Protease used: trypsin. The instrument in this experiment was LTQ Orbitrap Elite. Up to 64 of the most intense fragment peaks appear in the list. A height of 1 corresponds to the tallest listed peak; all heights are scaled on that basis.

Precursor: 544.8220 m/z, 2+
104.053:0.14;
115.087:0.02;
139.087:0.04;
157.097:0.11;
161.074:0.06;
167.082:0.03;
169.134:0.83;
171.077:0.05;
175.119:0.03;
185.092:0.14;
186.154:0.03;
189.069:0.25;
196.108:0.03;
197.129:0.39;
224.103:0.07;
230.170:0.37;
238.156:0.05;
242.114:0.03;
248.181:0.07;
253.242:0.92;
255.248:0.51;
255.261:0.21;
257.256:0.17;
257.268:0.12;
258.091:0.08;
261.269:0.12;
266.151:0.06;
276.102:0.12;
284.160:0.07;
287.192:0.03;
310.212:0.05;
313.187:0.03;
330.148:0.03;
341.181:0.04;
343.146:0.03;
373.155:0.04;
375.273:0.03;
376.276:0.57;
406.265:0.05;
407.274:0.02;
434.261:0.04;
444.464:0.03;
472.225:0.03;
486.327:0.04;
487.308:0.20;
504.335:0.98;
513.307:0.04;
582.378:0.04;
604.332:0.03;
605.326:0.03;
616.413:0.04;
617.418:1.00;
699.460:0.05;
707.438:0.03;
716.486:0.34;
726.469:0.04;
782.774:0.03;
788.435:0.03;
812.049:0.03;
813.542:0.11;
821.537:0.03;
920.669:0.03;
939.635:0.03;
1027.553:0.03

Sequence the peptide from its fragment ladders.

For the precursor at m/z 544.8220 in charge state 2+, the neutral mass is 1087.629 Da.

With water plus a proton (19.018) as the starting point, the y ladder from the C-terminus reads:
y1 376.276: +357.258 = K(+229.16)
y2 504.335: +128.059 = Q
y3 617.418: +113.083 = L/I
y4 716.486: +99.068 = V
y5 813.542: +97.056 = P
The whole peptide (MH+) lies 275.09 above the last y ion, matching a gap that may be M(+15.99) + Q (this step gives no order)

b series from the N-terminal end, starting value H+ (1.007):
b2 189.069: +188.062 = a gap that may be G + M, or S + T (this step gives no order)
b3 276.102: +87.033 = S
b4 373.155: +97.053 = P
b5 472.225: +99.070 = V
Step from the last b ion to MH+ less water: 598.40 = a gap (residues unknown)

Combined: [188.062 Da]SPVLQK[TMT6plex]. These steps give only the mass of each gap. Read L as L or I.

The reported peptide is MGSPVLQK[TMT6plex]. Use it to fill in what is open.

188.062: MG, 188.062 by calculation
Its calculated mass is 1087.626 Da, and the precursor gives 1087.629.

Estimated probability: 99%
Annotation: 617.418 -> y3 | 504.335 -> y2 | 169.134 -> internal-PV-28 | 376.276 -> y1 | 197.129 -> internal-PV | 230.170 -> cleaved tag | 716.486 -> y4 | 189.069 -> b2 | 487.308 -> y2-17 | 104.053 -> immonium M | 185.092 -> internal-SP | 276.102 -> b3 | 813.542 -> y5 | 157.097 -> internal-SP-28 | 258.091 -> b3-18 | 224.103 -> internal-GSP-18 | 284.160 -> internal-SPV | 161.074 -> a2 | 266.151 -> internal-SPV-18 | 699.460 -> y4-17 | 310.212 -> internal-PVL | 486.327 -> y2-18 | 373.155 -> b4 | 341.181 -> internal-GSPV | 167.082 -> internal-SP-18 | 242.114 -> internal-GSP | 472.225 -> b5 | 407.274 -> y5^2+